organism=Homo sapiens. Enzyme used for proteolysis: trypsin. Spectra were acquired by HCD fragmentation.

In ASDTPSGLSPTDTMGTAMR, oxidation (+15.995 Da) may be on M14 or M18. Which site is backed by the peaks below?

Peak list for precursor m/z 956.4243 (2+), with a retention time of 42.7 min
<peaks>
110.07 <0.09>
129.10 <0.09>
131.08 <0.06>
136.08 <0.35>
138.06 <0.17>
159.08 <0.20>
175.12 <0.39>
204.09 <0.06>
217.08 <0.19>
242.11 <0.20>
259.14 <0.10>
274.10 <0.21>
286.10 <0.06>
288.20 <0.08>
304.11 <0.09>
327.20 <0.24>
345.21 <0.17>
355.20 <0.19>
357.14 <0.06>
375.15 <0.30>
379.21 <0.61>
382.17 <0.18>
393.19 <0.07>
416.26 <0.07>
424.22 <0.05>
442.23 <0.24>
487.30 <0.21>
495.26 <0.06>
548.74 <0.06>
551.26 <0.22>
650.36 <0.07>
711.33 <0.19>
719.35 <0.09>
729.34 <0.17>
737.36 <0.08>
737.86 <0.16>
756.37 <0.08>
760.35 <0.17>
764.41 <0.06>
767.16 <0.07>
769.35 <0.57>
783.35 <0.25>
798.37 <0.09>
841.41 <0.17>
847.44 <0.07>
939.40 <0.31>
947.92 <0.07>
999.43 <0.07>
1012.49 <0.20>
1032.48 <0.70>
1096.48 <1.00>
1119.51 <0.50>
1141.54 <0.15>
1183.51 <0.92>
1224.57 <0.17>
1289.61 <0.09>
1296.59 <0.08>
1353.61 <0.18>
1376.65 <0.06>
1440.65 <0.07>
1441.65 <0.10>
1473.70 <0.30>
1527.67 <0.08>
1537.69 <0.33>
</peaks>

Site: M18. Peptide: ASDTPSGLSPTDTMGTAM[Oxidation]R. M18 fits y3 at 393.19 and y5 at 551.26; the alternative, M14, fails to.

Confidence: confident
Matched peaks:
131.08 a2
159.08 b2
175.12 y1
217.08 internal DT
242.11 internal PSG
274.10 b3
286.10 internal SDT-H2O
304.11 internal SDT
355.20 internal PSGL
357.14 b4-H2O
375.15 b4
393.19 y3
442.23 internal PSGLS
548.74 y10++
551.26 y5
711.33 b8-H2O
719.35 y7-CH4SO
729.34 b8
737.36 y15-CH4SO++
760.35 y15-H2O++
769.35 y15++
783.35 y7
798.37 b9-H2O
947.92 prec-NH3++
999.43 y9
1032.48 y10-CH4SO
1096.48 y10
1119.51 y11-CH4SO
1183.51 y11
1289.61 y13-CH4SO
1296.59 y12
1353.61 y13
1376.65 y14-CH4SO
1440.65 y14
1441.65 y14 13C
1473.70 y15-CH4SO
1537.69 y15